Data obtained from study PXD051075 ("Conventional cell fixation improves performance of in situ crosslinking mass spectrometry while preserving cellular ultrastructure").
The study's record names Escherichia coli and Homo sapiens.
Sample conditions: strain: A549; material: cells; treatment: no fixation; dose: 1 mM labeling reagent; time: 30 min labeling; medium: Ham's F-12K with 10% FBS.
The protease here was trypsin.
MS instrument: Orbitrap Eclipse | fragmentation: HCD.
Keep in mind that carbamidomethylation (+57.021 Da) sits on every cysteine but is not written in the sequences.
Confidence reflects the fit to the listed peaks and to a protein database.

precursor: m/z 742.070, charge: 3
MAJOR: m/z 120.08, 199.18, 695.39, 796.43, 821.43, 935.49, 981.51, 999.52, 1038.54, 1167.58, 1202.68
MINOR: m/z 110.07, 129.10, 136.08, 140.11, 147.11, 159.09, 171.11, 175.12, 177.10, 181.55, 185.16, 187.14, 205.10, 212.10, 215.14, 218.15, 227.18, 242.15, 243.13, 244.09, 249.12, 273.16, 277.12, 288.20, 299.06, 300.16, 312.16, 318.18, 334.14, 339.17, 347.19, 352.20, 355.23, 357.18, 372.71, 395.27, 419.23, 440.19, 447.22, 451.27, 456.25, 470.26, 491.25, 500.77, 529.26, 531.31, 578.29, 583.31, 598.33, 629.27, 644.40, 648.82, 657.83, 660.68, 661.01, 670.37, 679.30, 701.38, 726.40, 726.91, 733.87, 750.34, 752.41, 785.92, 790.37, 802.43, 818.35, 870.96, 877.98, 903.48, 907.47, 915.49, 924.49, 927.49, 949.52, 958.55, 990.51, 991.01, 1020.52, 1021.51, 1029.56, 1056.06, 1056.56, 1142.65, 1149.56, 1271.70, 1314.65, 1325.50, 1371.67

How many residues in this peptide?
A total of 20 residues.

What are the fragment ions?
147.11 = y1 | 218.15 = y2 | 347.19 = y3 | 531.31 = y4 | 644.40 = y5 | 1202.68 = y10 | 670.37 = y11++ | 785.92 = y14++ | 821.43 = y15++ | 877.98 = y16++ | 935.49 = y17++ | 999.52 = y18++ | 1056.06 = y19++ | 227.18 = b2 | 355.23 = b3 | 470.26 = b4 | 129.10 = y1-H2O | 990.51 = y18-H2O++ | 991.01 = y18-NH3++ | 199.18 = a2 | 300.16 = DIA internal | 357.18 = LQD internal | 110.07 = imm(H) | 120.08 = imm(F) | 1056.56 = y19++ isotope

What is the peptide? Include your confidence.
ILQDIASGSHPFSQVLK(prop)EAK - high, 90%

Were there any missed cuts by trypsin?
The peptide contains none.